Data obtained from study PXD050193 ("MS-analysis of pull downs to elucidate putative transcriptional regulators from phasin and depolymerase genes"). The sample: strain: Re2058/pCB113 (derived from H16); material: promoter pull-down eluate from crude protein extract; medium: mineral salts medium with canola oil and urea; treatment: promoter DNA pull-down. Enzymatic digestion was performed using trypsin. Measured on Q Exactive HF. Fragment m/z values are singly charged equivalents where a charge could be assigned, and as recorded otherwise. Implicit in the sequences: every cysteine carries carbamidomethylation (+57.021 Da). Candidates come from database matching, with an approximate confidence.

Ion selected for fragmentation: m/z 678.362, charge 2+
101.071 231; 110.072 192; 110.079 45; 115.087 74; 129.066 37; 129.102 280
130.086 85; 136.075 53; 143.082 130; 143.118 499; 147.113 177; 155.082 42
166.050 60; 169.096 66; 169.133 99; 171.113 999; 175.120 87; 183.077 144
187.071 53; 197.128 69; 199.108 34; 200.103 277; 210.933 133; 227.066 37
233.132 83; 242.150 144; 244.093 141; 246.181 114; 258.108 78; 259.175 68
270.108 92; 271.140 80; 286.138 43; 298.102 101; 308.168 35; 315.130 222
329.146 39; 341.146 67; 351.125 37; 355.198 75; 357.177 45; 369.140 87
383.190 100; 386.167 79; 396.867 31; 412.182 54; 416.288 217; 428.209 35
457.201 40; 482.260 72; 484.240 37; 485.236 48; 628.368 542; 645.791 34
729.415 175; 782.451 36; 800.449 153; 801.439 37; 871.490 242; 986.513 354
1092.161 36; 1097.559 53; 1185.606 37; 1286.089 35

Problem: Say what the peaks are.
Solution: {"immonium Q": 101.071, "int(AA-CO)": 115.087, "y1-H2O": 129.102, "y1-NH3": 130.086, "int(AA)": 143.082, "a2": 143.118, "y1": 147.113, "b2": 171.113, "int(DA)": 187.071, "int(TP)": 199.108, "int(AQ)": 200.103, "b3": 242.150, "int(QD)": 244.093, "y2": 246.181, "int(DAA)": 258.108, "int(PDG)": 270.108, "int(AAQ)": 271.140, "int(DGL)": 286.138, "int(AQD)": 315.130, "int(PDGL)": 383.190, "int(AAQD)": 386.167, "y4": 416.288, "int(PDGLV)": 482.260, "b5": 485.236, "y6": 628.368, "y7": 729.415, "y8": 800.449, "y9": 871.490, "y10": 986.513, "y12": 1185.606}

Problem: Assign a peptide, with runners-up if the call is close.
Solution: VAAQDAATPDGLVK [99%]

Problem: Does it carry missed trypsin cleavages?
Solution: No.

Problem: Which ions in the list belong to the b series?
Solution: b2, b3 and b5.

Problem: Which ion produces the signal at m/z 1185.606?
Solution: That's y12 at m/z 1185.606, in other words the last 12 residues (AQDAATPDGLVK), charge 1+.